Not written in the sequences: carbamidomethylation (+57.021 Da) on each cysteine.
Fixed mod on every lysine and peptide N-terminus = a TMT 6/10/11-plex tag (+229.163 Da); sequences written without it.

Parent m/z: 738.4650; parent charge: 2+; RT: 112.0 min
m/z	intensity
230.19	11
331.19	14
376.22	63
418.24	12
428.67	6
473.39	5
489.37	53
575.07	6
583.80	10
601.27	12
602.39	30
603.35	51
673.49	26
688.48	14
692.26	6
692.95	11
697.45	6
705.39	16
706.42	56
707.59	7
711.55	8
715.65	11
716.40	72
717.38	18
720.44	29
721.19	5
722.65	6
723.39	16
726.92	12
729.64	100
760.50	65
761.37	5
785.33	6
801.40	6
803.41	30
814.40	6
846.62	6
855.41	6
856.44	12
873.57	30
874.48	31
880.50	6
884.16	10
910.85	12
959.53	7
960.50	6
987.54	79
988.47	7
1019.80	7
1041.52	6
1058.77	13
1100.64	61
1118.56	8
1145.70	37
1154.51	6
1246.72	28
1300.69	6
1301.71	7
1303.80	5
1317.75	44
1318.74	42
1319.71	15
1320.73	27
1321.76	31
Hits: {"TSANISALIK": 0.99}
Precursor error: +2.0 ppm
Explained intensity: 60%
Bonds covered: 8 of 9
Protein's organism: Homo sapiens
Order not fixed by the main ion series: A3-N4
Labelled peaks: 331.19 (b1), 376.22 (y1), 418.24 (b2), 489.37 (y2), 602.39 (y3), 603.35 (b4), 673.49 (y4), 716.40 (b5), 717.38 (b5 isotope), 729.64 (precursor-H2O^2+), 760.50 (y5), 761.37 (y5 isotope), 785.33 (b6-H2O), 803.41 (b6), 856.44 (b7-H2O), 873.57 (y6), 874.48 (b7), 959.53 (a8), 987.54 (y7 or b8), 1058.77 (y8), 1100.64 (b9), 1145.70 (y9)

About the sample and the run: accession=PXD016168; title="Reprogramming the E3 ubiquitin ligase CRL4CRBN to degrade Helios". The material is from Homo sapiens. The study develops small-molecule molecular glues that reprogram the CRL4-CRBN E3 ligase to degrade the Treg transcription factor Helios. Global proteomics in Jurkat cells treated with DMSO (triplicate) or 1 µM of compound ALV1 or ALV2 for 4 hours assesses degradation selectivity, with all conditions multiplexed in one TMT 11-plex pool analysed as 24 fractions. Experimental condition: run type: fraction series; strain: Jurkat; material: cells; health: T-cell acute lymphoblastic leukemia cell line; time: 4 hours; tmt channels: vehicle (DMSO) x3, ALV1 1 µM, ALV2 1 µM; fraction: 1. Enzymatic digestion was performed using trypsin. Instrument: Orbitrap Fusion Lumos, CID. Low-resolution MS/MS; allow 0.5 m/z on fragment masses.